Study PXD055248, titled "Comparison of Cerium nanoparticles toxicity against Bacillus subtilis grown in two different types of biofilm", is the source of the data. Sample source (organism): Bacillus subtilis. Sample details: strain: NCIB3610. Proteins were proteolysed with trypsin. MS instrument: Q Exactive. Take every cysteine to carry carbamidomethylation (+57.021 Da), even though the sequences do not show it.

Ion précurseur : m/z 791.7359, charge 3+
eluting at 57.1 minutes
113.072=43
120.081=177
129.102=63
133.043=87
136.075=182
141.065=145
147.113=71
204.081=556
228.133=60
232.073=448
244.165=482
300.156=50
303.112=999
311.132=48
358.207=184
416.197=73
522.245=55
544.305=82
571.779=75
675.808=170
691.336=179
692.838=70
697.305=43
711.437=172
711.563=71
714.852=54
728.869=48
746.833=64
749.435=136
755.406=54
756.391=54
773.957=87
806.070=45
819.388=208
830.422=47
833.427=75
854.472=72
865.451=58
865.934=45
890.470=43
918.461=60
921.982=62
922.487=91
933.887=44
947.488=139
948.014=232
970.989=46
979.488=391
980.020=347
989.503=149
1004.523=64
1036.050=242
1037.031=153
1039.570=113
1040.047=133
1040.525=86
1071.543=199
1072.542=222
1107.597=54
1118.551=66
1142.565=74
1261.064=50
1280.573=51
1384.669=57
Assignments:
y1 +K	147.113
y2 +P	244.165
y3 +N	358.207
y5 +SV	544.305
y6 +M(+15.99)	691.336
y7 +Q	819.388
y8 +V	918.461
y9 +A	989.503
y10 +E	1118.551
y16++	865.451
y17++ +L	921.982
y18++ +D	979.488
y19++ +I	1036.050
y20++ +A	1071.543
b2 +CA	232.073
b3 +A	303.112
b4 +I	416.197
b10++	522.245
b11 +V	1142.565
b11++	571.779
b13 +LE	1384.669
b13++	692.838
y1-H2O	129.102
y8-CH4SO	854.472
y13-NH3++	714.852
y18-NH3++	970.989
b16-NH3++	833.427
a1	133.043
a2	204.081
int VQ	228.133
int AID	300.156
y17++ 13C	922.487
Candidates, best first:
  CAAIDLAGRDVLEAVQM(+15.99)SVNPK 0.99
Modified residues: oxidation on M17
Chemical formula: C99H169N29O34S2
Monoisotopic mass: 2372.1828 Da
Precursor error: +1.3 ppm
Bonds covered: 16 of 21
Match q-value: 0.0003
Observed mass: 2372.186 Da